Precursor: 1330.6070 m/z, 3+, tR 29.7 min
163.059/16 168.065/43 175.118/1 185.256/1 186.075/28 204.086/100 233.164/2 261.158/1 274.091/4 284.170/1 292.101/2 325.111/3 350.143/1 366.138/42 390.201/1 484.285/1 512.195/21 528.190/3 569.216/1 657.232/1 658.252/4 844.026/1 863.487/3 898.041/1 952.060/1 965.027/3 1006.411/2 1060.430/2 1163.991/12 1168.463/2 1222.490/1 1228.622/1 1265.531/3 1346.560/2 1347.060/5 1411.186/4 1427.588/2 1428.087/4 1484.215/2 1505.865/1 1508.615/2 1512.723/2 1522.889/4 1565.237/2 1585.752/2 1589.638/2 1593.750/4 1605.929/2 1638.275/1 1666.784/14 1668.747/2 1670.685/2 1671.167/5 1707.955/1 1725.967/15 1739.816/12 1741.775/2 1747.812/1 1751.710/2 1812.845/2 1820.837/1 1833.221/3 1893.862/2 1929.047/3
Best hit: no reliable match

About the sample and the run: Digested with trypsin. Tandem mass spectra were obtained by HCD.